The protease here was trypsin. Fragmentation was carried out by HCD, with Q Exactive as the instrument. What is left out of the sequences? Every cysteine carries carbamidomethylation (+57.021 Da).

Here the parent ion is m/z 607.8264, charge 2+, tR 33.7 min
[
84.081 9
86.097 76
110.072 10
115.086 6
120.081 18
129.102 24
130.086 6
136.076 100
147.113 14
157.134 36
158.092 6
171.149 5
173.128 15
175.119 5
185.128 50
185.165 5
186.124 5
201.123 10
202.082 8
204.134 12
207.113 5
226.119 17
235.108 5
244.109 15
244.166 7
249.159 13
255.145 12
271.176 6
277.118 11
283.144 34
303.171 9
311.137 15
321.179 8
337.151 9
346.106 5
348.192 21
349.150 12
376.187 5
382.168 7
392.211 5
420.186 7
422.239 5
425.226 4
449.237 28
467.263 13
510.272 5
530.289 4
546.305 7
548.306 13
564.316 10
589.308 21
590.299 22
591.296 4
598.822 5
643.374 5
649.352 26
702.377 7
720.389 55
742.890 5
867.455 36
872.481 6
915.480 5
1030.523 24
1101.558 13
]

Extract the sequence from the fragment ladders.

The precursor's neutral mass is 1213.638 Da, given m/z 607.8264 and charge 2+.

The y ladder begins at 19.018 (water plus a proton) and is read from the C-terminus:
y1 147.113: +128.095 = K
y3 321.179: +174.066 = possibly S + S
y4 392.211: +71.032 = A
y5 449.237: +57.026 = G
y6 548.306: +99.069 = V
y7 649.352: +101.046 = T
y8 720.389: +71.037 = A
y9 867.455: +147.066 = F
y10 1030.523: +163.068 = Y
y11 1101.558: +71.035 = A
How far from the last y ion to MH+? 113.09 = L/I

Take a proton (1.007) as the start and read the b series from the N-terminus:
b2 185.128: +184.121 = a gap, perhaps A + L/I
b3 348.192: +163.064 = Y

Putting the steps together: LAYFATVGA[174.066 Da]K. This is not a full sequence. L stands for leucine or isoleucine, which have the same mass.

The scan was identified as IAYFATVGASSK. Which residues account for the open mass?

SS accounts for the 174.066 gap (calc. 174.064).
Calculated mass 1213.634 Da; observed 1213.638 Da.

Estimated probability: 99%
Assignments:
147.113: y1+
321.179: y3+
392.211: y4+
449.237: y5+
548.306: y6+
649.352: y7+
720.389: y8+
867.455: y9+
1030.523: y10+
1101.558: y11+
185.128: b2+
348.192: b3+
129.102: y1-H2O+
130.086: y1-NH3+
303.171: y3-H2O+
530.289: y6-H2O+
702.377: y8-H2O+
425.226: y9-H2O++
157.134: a2+
598.822: prec-H2O++
173.128: internal TV-CO
201.123: internal TV
207.113: internal AY-CO
235.108: internal AY
283.144: internal YF-CO
311.137: internal YF
84.081: imm(K-NH3)
86.097: imm(L/I)
120.081: imm(F)
136.076: imm(Y)